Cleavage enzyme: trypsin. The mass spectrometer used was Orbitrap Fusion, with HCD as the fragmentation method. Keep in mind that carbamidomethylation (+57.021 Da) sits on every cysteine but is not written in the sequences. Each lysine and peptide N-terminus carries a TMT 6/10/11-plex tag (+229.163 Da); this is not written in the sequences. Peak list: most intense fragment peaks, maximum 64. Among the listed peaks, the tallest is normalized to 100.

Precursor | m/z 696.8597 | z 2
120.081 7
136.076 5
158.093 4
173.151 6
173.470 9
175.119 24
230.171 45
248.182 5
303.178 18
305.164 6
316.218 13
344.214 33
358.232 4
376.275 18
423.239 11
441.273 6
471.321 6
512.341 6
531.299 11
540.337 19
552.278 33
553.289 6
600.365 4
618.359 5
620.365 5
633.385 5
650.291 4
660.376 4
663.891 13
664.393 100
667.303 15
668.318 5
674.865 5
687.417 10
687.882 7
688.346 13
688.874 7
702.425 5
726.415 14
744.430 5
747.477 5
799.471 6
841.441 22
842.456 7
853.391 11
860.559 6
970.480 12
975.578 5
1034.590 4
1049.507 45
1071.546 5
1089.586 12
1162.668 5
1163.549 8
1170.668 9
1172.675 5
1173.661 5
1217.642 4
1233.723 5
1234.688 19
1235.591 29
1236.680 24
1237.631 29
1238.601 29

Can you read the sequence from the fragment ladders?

Neutral precursor mass: 1391.705 Da, from m/z 696.8597 at charge 2+.

y series, C-terminal residue first, counted from water plus a proton (19.018):
y1 175.119: +156.101 = R
y3 423.239: +248.120 = a gap consistent with F + T
y4 552.278: +129.039 = E
y5 667.303: +115.025 = possibly D
y6 853.391: +186.088 = W
y8 1049.507: +196.116 = a gap consistent with P + V
Intact peptide (MH+) less the final y ion: 343.21 = N with the terminal +229.16

b series, read from the N-terminus, beginning at a proton (1.007):
b1 344.214: +343.207 = N with the terminal +229.16
b2 441.273: +97.059 = P
b3 540.337: +99.064 = V
b4 726.415: +186.078 = W
b5 841.441: +115.026 = possibly D
b6 970.480: +129.039 = E
b7 1071.546: +101.066 = T
Last b -> MH+ - H2O (whole peptide): 303.16 = a gap consistent with F + R, or M(+15.99) + R

Between the cleavages of b 1071.546 and y 175.119, by the precursor mass: 147.05 = F

From these steps alone: NPVW{115.026}ETFR.

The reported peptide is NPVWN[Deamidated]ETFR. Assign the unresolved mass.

- N[Deamidated]: calculated 115.027, observed 115.026
The peptide's calculated mass is 1391.704 Da.

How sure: 99%
Peaks accounted for:
y8+ 1049.507
whole tag 230.171
b1+ 344.214
y4+ 552.278
y1+ 175.119
b5+ 841.441
b3+ 540.337
y5+ 667.303
b4+ 726.415
a1+ 316.218
parent-NH3++ 688.346
b6+ 970.480
y3+ 423.239
y6+ 853.391
imm. F 120.081
y2-NH3+ 305.164
a3+ 512.341
b2+ 441.273
b7+ 1071.546
y1-NH3+ 158.093